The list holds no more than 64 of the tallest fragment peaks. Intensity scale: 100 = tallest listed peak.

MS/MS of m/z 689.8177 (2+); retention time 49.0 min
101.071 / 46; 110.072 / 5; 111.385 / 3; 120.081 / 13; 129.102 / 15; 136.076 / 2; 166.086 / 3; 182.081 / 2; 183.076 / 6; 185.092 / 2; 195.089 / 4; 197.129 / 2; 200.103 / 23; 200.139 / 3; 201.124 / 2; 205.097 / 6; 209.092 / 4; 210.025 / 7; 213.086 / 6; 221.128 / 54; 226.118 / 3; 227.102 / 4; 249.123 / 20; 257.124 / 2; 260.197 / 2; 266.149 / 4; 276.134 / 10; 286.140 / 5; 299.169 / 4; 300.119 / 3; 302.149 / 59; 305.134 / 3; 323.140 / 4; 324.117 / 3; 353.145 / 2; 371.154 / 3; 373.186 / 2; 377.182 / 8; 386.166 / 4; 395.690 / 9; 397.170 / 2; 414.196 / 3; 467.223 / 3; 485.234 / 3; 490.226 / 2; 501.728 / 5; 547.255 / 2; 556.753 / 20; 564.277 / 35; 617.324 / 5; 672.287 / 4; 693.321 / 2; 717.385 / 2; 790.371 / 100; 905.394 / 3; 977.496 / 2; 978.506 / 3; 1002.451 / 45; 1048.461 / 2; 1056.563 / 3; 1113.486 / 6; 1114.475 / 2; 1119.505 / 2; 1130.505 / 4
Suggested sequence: TFQPDPEPREY (firm)
Chemical formula: C62H87N15O21
Monoisotopic mass: 1377.6201 Da
Mass error: +0.5 ppm
Matched intensity: 66%
Protein: 2-oxoisovalerate dehydrogenase subunit beta, mitochondrial (BCKDHB, P21953)
Observed mass: 1377.621 Da
Order taken from the database: T1-F2, R9-E10
Peak labels: [(101.071, "Imm-Q"), (120.081, "Imm-F"), (136.076, "Imm-Y"), (182.081, "y1"), (185.092, "int PD-CO"), (209.092, "int PE-H2O"), (213.086, "int PD"), (221.128, "a2"), (226.118, "int QP"), (227.102, "int PE"), (249.123, "b2"), (276.134, "int FQ"), (373.186, "int FQP"), (377.182, "b3"), (395.690, "y6++"), (467.223, "y3"), (501.728, "y8++"), (547.255, "y4-NH3"), (556.753, "y9-H2O++"), (564.277, "y4"), (693.321, "y5"), (790.371, "y6"), (905.394, "y7"), (1002.451, "y8"), (1113.486, "y9-NH3"), (1130.505, "y9")]

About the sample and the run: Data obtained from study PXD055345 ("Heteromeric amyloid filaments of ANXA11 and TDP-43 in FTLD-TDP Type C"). Biological source: Homo sapiens. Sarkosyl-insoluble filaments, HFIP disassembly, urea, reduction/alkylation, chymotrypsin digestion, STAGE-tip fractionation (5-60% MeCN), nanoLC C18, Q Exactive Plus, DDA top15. The sample: material: prefrontal cortex, sarkosyl-insoluble filament extract; clinical group: FTLD-TDP type C; extract: sarkosyl-insoluble, chymotrypsin digest; fraction: 1. Protein digestion was performed with chymotrypsin. The instrument was Q Exactive Plus, and the fragmentation method was HCD.